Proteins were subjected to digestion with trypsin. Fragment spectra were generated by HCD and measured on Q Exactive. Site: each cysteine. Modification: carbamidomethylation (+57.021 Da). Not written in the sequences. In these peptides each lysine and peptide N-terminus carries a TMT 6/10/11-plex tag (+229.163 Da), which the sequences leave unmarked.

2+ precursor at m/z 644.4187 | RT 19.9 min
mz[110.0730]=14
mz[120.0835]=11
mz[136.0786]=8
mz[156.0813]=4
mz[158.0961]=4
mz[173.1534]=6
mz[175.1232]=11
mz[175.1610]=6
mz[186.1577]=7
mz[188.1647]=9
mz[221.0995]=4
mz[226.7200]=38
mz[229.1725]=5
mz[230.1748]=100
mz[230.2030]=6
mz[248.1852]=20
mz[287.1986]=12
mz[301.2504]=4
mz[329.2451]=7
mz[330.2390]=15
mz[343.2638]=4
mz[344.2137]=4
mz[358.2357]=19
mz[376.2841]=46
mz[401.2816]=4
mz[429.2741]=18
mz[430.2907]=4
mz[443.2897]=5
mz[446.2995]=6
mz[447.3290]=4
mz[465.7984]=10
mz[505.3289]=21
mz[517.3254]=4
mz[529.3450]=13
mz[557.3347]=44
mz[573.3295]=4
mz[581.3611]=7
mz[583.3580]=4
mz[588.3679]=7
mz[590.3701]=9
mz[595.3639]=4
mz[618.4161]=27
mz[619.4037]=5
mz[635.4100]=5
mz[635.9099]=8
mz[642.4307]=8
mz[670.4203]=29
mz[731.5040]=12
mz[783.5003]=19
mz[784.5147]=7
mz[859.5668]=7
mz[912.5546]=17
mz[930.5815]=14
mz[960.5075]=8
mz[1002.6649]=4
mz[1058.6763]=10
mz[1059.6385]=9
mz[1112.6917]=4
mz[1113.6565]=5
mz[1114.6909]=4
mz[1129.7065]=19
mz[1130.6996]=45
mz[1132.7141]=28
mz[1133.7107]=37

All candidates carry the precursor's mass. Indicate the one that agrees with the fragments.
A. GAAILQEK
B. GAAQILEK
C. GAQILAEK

It's B: GAAQILEK.

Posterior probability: 99%
Peaks accounted for: whole tag 230.1748, y1 376.2841, b4 557.3347, b5 670.4203, y3 618.4161, y2 505.3289, b2 358.2357, b6 783.5003, b3 429.2741, b7 912.5546, a2 330.2390, a4 529.3450, y4 731.5040, b1 287.1986, y6 2+ 465.7984, precursor-NH3 2+ 635.9099, a5 642.4307, y5 859.5668, b6 13C 784.5147, precursor-H2O 2+ 635.4100, a3 401.2816, y5 2+ 430.2907